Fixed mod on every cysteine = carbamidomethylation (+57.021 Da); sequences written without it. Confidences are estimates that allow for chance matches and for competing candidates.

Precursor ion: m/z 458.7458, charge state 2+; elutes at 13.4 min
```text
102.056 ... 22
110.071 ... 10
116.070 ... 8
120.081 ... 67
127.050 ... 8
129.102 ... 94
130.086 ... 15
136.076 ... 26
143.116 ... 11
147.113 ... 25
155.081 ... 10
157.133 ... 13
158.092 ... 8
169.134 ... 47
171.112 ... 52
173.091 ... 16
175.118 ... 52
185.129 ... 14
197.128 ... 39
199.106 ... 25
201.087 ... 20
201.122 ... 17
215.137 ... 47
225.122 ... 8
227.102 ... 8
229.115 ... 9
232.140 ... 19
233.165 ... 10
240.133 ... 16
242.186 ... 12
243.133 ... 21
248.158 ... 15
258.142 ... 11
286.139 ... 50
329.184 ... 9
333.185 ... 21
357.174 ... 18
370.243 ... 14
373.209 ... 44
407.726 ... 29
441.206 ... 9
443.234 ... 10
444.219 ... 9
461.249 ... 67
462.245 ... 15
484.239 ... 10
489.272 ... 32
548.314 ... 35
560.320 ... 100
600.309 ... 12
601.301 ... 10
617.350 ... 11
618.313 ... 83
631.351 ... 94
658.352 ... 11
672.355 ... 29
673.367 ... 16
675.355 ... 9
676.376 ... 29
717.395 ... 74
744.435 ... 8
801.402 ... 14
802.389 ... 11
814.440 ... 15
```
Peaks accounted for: 175.118: y1 +R, 232.140: y2 +G, 333.185: y3 +T, 461.249: y4 +Q, 560.320: y5 +V, 631.351: y6 +A, 744.435: y7 +L, 286.139: b3 +GDL, 357.174: b4 +A, 158.092: y1-NH3, 443.234: y4-H2O, 444.219: y4-NH3, 258.142: a3
Candidate peptides:
1. GDLAVQTGR [firm, 99%]
Modifications: none; Calculated monoisotopic mass: 915.4774 Da; Precursor error: -0.4 ppm; Explained intensity: 28%; Bond coverage: 7 of 8; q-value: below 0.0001

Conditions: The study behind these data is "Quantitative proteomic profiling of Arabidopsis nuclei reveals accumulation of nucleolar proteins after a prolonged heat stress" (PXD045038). Origin (species): Arabidopsis thaliana. Conditions of this sample: strain: Col-0; material: seedling nuclei; time: 15-day-old seedlings; medium: MS medium with 1% sucrose; extract: nuclear protein extract. Enzyme used for proteolysis: trypsin. Source instrument: Q Exactive Plus.